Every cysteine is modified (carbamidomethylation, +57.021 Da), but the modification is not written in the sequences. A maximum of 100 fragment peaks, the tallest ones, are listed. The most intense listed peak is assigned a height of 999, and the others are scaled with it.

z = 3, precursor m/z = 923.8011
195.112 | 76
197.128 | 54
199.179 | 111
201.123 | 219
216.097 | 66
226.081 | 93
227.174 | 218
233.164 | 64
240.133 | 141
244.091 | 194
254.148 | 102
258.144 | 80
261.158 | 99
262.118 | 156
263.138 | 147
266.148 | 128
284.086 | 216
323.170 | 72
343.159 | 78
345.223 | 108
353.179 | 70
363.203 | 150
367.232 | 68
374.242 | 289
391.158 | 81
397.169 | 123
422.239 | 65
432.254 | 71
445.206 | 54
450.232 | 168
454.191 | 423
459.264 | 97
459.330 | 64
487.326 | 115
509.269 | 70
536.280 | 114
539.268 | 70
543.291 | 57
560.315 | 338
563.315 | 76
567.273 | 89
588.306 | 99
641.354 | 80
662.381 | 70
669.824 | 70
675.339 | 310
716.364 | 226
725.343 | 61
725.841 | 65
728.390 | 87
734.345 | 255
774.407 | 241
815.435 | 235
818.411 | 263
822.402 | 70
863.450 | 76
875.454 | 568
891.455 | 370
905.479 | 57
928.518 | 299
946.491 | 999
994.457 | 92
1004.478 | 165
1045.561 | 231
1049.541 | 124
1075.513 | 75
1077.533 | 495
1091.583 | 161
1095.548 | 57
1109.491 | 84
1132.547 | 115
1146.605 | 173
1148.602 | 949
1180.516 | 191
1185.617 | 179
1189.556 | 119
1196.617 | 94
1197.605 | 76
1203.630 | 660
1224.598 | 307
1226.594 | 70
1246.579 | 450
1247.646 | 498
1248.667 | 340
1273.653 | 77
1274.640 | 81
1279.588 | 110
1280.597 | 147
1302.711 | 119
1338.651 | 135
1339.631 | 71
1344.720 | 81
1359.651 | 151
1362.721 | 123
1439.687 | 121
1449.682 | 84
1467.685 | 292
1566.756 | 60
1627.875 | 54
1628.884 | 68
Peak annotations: 946.49 y9, 1203.63 y12, 875.45 y8, 1077.53 b8, 891.46 b7, 560.32 y5, 675.34 y6, 1224.60 b9, 1467.69 b11, 734.35 b11++, 774.41 y7, 1045.56 y10, 201.12 int TV, 227.17 b2, 244.09 int NE, 1185.62 y12-H2O, 1146.61 y11, 262.12 int FN, 240.13 int VGT-H2O, 1338.65 b10, 1049.54 a8, 1439.69 a11, 199.18 a2, 345.22 y3, 226.08 int NE-H2O, 728.39 b6, 1449.68 b11-H2O, 391.16 int FNE, 641.35 b5, 258.14 int VGT, 343.16 int NEV, 432.25 y4, 539.27 b8++, 669.82 b10++, 216.10 int QS, 725.84 b11-H2O++ M+1, 725.34 b11-H2O++, 1566.76 b12, 543.29 y5-NH3
Interpretation: ILREESYWFNEVGTVATVDQSGIR
Confidence: 99%
Monoisotopic mass: 2768.3770 Da
Mass error: +1.6 ppm
Bond coverage: 18 of 23
Protein: Photosystem I reaction center subunit IV (psaE, A0T0F3)
Residues: 10-33
Organism: Phaeodactylum tricornutum
Measured neutral mass: 2768.381 Da
Order not fixed by the main ion series: R3-E5, G22-R24

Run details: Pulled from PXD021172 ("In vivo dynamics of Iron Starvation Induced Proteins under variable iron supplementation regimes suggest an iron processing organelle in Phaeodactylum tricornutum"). Source species: Phaeodactylum tricornutum. Experimental condition: material: cells. The digest was prepared with trypsin. MS used: Q Exactive Plus.